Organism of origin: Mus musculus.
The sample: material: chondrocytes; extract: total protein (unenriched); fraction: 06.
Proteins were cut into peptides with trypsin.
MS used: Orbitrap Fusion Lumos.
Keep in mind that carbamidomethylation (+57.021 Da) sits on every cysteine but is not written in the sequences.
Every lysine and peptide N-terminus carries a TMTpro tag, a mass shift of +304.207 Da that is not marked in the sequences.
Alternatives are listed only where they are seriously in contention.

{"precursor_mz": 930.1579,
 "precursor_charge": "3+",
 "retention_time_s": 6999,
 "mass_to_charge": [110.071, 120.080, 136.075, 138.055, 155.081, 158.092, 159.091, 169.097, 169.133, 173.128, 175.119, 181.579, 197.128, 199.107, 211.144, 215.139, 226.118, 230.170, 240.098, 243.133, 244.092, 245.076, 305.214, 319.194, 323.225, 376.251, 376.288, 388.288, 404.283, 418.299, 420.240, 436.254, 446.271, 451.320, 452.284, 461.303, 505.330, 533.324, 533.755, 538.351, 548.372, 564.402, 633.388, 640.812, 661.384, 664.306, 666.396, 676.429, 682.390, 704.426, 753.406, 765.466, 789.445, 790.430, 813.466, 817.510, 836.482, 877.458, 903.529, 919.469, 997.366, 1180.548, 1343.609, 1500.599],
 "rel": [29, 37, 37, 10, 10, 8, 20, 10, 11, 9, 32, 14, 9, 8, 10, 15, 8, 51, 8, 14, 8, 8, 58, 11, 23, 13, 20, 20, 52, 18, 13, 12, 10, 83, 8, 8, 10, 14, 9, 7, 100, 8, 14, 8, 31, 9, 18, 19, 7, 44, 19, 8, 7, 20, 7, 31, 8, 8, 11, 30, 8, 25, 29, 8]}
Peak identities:
| m/z | ion |
|---|---|
| 136.075 | imm Y |
| 305.214 | cleaved tag |
| 420.240 | b1 |
| 451.320 | y1 |
| 505.330 | a2 |
| 533.324 | b2 |
| 548.372 | y2 |
| 633.388 | a3 |
| 661.384 | b3 |
| 676.429 | y3 |
| 790.430 | b4 |
| 919.469 | b5 |
| 1180.548 | b7 |
| 1343.609 | b8 |
Peptide: DLQEEM[+15.9949]NYITAIIEEQPK (confident)
Modifications: oxidation on M6; Molecular formula: C110[13C]14H200N24[15N]4O41S; Monoisotopic mass: 2787.4498 Da; Mass error: +0.8 ppm; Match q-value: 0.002; Source protein: Protein farnesyltransferase/geranylgeranyltransferase type-1 subunit alpha (Fnta, Q61239); Species: Mus musculus